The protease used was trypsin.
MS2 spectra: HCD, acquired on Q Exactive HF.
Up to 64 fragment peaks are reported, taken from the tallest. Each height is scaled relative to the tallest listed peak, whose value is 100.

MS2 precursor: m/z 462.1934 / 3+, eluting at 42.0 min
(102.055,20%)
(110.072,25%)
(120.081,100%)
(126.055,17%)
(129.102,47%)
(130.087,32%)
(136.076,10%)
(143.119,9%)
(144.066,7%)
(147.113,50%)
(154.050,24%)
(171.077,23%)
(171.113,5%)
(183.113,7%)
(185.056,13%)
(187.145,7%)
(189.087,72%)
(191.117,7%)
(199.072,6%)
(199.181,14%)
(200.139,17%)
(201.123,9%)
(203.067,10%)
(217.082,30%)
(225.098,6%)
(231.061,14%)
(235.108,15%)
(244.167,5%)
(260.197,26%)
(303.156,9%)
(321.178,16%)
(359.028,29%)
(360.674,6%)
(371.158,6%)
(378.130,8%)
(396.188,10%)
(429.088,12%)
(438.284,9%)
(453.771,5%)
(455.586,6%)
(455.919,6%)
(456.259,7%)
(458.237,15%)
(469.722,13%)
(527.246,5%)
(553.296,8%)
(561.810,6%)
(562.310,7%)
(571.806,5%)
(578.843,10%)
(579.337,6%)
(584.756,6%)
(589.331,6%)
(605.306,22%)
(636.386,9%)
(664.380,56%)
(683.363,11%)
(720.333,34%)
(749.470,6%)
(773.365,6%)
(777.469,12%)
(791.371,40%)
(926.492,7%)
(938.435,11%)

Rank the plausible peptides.
SEDDFADFHSSK (prob. 99%)

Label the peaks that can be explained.
imm(E) (102.06), imm(H) (110.07), imm(F) (120.08), y(1)-H2O (129.10), y(1)-NH3 (130.09), y(1) (147.11), a(2) (189.09), b(2)-H2O (199.07), int DD-CO (203.07), b(2) (217.08), int HS (225.10), int DD (231.06), y(5)(2+) (303.16), y(3) (321.18), y(6)(2+) (360.67), int DDF (378.13), y(7)(2+) (396.19), y(4) (458.24), y(8)(2+) (469.72), y(10)(2+) (584.76), y(5) (605.31), y(6) (720.33), y(7)-H2O (773.37), y(7) (791.37), y(8) (938.44)

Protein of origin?
Synergin gamma (Synrg, Q5SV85), residues 764 to 775.